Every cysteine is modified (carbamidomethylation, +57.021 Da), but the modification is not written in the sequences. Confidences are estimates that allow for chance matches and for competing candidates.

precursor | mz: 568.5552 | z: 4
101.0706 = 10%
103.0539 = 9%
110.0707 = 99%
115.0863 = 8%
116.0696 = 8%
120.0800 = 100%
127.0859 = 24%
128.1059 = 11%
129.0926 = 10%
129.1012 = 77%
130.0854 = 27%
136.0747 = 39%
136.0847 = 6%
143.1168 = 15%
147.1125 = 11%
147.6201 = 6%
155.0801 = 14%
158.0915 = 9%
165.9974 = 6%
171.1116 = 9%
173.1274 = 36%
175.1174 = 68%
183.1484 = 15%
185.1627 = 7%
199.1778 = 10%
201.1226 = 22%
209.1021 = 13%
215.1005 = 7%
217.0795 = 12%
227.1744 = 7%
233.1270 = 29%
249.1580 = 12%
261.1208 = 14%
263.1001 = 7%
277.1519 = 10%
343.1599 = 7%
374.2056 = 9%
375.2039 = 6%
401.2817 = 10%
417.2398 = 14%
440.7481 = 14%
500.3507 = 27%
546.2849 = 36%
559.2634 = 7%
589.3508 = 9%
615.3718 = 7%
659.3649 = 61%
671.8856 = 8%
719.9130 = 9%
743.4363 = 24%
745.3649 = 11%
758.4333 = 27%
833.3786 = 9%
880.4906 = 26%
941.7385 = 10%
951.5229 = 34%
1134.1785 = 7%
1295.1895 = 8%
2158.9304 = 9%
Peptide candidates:
#1 SEKVDFAGPYLLAHQDVLIR, probability 99%
Modifications: none | Formula: C104H163N27O30 | Calculated mass: 2270.2059 Da | Backbone bonds with an ion: 10 of 19 | Protein match: Glutamate binding protein (gluB, O50494) | Residues: 114-133 | Taxon: Streptomyces coelicolor | Precursor neutral mass: 2270.192 Da
Marked peaks: 175.1174 is y1, 401.2817 is y3, 500.3507 is y4, 615.3718 is y5, 743.4363 is y6, 880.4906 is y7, 440.7481 is y7 2+, 951.5229 is y8, 589.3508 is y10 2+, 217.0795 is b2, 559.2634 is b5, 158.0915 is y1-NH3, 127.0859 is internal GP-CO, 155.0801 is internal GP, 199.1778 is internal LL-CO, 209.1021 is internal AH, 215.1005 is internal VD, 227.1744 is internal LL, 233.1270 is internal PY-CO, 249.1580 is internal YL-CO, 261.1208 is internal PY, 263.1001 is internal DF, 277.1519 is internal YL, 343.1599 is internal QDV, 374.2056 is internal PYL, 101.0706 is imm Q, 110.0707 is imm H, 120.0800 is imm F, 136.0747 is imm Y

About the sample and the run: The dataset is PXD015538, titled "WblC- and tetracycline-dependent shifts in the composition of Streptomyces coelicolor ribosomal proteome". The sample was taken from Streptomyces coelicolor A3(2). Conditions of this sample: strain: A3(2); material: 70S ribosome fraction; genotype: wild type; treatment: untreated. The digestion used trypsin. Spectra were acquired by HCD fragmentation; the instrument was Q Exactive.